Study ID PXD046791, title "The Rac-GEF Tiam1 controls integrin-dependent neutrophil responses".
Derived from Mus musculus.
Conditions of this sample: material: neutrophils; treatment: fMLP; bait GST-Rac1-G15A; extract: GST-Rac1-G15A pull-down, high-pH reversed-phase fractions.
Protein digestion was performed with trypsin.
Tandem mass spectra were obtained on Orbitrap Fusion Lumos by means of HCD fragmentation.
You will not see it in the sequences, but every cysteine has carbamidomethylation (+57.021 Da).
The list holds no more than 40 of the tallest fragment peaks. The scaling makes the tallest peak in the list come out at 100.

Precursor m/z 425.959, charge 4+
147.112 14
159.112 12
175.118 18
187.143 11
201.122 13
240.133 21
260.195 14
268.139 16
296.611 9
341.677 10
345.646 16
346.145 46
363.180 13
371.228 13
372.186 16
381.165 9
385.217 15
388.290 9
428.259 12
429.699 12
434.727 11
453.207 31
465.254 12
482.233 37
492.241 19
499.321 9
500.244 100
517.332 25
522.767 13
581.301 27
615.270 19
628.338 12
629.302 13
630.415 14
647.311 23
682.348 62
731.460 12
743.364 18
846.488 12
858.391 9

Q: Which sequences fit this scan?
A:
* ERVDFADSVTKYDR [secure]

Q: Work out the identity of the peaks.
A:
b4	500.244
y5	682.348
b4-H2O	482.233
y3	453.207
y4	581.301
b5	647.311
y8++	492.241
y1	175.118
b2-H2O	268.139
b3	385.217
internal-VT	201.122
b5-H2O	629.302
y7++	434.727
y5++	341.677

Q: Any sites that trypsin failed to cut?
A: The missed-cleavage count is 2, with no cut after R2 and K11.

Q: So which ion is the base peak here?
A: m/z 500.244 is b4: the first 4 residues (ERVD), charge 1+.